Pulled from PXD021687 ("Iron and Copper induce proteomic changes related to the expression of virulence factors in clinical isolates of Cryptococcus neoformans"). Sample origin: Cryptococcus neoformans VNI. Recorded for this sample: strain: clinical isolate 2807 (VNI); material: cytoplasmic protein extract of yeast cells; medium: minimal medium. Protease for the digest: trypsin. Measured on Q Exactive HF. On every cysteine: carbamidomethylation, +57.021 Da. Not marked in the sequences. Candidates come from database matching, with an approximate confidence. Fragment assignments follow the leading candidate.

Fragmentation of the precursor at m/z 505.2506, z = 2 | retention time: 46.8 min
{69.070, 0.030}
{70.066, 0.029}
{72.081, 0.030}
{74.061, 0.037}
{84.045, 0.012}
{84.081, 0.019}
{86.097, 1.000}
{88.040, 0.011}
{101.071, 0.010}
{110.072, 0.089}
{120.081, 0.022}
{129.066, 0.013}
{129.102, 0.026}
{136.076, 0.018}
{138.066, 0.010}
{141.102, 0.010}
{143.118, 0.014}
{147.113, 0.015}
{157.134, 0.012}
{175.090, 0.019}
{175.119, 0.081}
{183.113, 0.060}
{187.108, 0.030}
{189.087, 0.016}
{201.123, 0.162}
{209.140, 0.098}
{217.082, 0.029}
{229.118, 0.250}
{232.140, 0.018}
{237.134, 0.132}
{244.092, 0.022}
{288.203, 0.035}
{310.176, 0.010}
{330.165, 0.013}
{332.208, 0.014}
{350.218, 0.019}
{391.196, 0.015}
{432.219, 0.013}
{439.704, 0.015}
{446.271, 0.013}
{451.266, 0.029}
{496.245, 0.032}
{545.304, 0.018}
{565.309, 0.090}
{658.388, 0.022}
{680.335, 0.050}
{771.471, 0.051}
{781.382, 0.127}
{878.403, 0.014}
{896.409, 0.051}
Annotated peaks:
imm. L/I	86.097
b2	229.118
a2	201.123
y6	781.382
y4	565.309
y1	175.119
y7	896.409
y5	680.335
imm. T	74.061
y2	288.203
precursor-H2O²⁺	496.245
y3	451.266
DT internal	217.082
imm. Y	136.076
DT-CO internal	189.087
y6²⁺	391.196
y7-H2O²⁺	439.704
y7-H2O	878.403
b3	330.165
imm. D	88.040
Sequences that fit:
  IDTDNYIR [99%]
Mods: none; Formula: C43H68N12O16; Theoretical neutral mass: 1008.4876 Da; Precursor mass error: -1.0 ppm; Intensity explained: 70%; Bonds covered: 7 of 7; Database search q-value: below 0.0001; Protein match: Glutamate carboxypeptidase (CNAG_00176, J9VDE9); Protein positions: 452-459; Observed mass: 1008.487 Da; Stretches of unproven order: none
Likely co-fragmented peptide: HVILLAEGR (2+, m/z 504.30): y2 232.140, b2 237.134, b3 350.218, y4 432.219, y5 545.304, y6 658.388, y7 771.471